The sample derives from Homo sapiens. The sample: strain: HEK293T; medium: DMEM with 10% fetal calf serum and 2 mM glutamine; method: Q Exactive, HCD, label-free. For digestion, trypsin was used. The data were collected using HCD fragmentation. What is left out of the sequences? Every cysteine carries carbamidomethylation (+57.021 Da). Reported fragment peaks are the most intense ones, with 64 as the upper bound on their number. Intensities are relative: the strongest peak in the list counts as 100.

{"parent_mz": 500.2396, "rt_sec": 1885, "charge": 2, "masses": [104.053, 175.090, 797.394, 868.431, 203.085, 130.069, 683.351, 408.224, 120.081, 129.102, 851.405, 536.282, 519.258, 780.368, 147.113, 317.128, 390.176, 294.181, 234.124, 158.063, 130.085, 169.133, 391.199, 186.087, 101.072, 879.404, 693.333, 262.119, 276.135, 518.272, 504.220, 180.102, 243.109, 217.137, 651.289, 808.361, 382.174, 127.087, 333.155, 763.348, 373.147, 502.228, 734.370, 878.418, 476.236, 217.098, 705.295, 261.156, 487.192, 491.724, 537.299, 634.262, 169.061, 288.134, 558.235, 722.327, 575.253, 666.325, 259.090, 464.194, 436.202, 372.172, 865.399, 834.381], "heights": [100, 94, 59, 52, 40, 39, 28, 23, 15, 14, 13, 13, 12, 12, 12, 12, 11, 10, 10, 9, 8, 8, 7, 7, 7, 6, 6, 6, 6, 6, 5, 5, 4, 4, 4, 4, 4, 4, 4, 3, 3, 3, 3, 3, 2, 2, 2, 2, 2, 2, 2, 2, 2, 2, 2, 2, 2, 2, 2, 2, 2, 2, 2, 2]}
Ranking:
1. MANFQNFK (very strong)
Molecular formula: C45H66N12O12S; Mass error: +0.3 ppm; Intensity explained: 81%; Bond coverage: 7 of 7; Source protein: Hypoxia-inducible factor 1-alpha inhibitor (HIF1AN, Q9NWT6); Residues: 108-115; Species: Homo sapiens; Precursor neutral mass: 998.465 Da
Explained peaks:
| m/z | ion |
|---|---|
| 147.113 | y1 |
| 294.181 | y2 |
| 408.224 | y3 |
| 536.282 | y4 |
| 683.351 | y5 |
| 797.394 | y6 |
| 868.431 | y7 |
| 203.085 | b2 |
| 317.128 | b3 |
| 464.194 | b4 |
| 129.102 | y1-H2O |
| 130.085 | y1-NH3 |
| 391.199 | y3-NH3 |
| 518.272 | y4-H2O |
| 519.258 | y4-NH3 |
| 666.325 | y5-NH3 |
| 780.368 | y6-NH3 |
| 851.405 | y7-NH3 |
| 175.090 | a2 |
| 436.202 | a4 |
| 491.724 | prec-NH3^2 |
| 186.087 | int(AN) |
| 234.124 | int(NF-CO) |
| 243.109 | int(QN) |
| 262.119 | int(NF) |
| 276.135 | int(FQ) |
| 333.155 | int(ANF) |
| 390.176 | int(NFQ) |
| 504.220 | int(NFQN) |
| 101.072 | imm. Q |
| 104.053 | imm. M |
| 120.081 | imm. F |